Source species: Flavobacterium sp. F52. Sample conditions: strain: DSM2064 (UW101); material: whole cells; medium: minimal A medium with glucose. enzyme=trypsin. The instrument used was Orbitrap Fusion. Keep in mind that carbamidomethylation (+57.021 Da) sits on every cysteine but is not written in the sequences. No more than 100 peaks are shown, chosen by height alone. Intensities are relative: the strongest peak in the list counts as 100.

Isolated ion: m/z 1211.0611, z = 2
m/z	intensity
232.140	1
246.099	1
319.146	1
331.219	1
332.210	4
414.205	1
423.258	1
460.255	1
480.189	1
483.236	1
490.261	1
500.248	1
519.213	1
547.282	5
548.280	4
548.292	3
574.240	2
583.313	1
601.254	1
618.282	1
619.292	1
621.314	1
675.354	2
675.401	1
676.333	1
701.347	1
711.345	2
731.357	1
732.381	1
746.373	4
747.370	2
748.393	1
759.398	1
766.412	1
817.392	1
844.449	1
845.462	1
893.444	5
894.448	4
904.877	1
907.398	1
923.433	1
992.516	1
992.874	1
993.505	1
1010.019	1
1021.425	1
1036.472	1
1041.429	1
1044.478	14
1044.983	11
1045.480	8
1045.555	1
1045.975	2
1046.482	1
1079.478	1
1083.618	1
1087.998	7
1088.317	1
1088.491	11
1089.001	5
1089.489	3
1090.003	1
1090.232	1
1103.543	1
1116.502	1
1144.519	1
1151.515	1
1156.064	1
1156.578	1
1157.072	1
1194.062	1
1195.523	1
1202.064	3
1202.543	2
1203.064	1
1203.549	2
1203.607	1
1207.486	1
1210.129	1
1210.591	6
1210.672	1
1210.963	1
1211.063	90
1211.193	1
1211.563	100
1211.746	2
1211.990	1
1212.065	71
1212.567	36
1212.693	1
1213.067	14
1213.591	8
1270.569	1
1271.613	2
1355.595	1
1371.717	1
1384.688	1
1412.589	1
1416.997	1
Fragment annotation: y2 (232.140), y4 (460.255), y5 (547.282), y6 (675.354), y7 (746.373), y8 (893.444), y9 (992.516), y18++ (1044.478), y19++ (1087.998), b8 (907.398), b10 (1151.515), y19-NH3++ (1079.478), b5-H2O (500.248), b9-NH3 (1021.425), b12-NH3 (1412.589), parent-H2O++ (1202.064), parent-NH3++ (1202.543), parent++ (1211.063), y5 isotope (548.280), y7 isotope (747.370), y8 isotope (894.448), y18++ isotope (1044.983), y18++ 2nd isotope (1045.480), y18++ 3rd isotope (1045.975), y19++ isotope (1088.491), y19++ 2nd isotope (1089.001), parent++ isotope (1211.563), parent++ 2nd isotope (1212.065), parent++ 3rd isotope (1212.567)
Peptide call: FVSPSTQCMIDYVFAQSEVGR
Estimated probability: 0.99
Mods: only the fixed ones
Calculated mass: 2420.1141 Da
Precursor error: -2.7 ppm
Bond coverage: 11 of 20
Neutral mass: 2420.108 Da
Order not fixed by the main ion series: F1-V2, P4-C8, M9-I10, D11-Y12, E18-V19, G20-R21